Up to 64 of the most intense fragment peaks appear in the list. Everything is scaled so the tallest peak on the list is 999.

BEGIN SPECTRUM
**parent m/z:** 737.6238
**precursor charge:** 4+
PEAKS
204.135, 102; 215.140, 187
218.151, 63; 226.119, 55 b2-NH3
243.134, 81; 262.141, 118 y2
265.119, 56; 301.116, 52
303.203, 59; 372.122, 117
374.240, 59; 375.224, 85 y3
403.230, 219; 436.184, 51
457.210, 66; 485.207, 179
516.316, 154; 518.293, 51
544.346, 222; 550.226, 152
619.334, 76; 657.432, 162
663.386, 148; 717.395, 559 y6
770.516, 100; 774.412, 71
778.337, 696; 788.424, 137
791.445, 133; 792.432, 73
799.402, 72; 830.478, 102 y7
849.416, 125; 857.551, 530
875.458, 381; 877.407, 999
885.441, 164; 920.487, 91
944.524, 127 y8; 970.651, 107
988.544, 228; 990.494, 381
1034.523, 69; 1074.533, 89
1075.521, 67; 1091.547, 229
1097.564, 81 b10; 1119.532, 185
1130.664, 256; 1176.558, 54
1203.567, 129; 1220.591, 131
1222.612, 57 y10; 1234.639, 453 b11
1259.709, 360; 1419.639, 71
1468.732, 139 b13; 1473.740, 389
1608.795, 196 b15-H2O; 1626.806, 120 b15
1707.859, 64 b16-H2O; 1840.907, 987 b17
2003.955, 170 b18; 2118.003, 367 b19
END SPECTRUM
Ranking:
* GK(cam)AEAHFSLVHYAGTVDYNIVGWLDK (very low, 30%)
Neutral mass: 2946.466 Da

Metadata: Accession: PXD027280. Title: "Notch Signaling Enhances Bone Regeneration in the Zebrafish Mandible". The biological material was derived from Danio rerio. Sample details: material: regenerating mandible tissue. Protease used: trypsin. The data come from Q Exactive HF. Note that fragments of known charge are reported as if singly charged.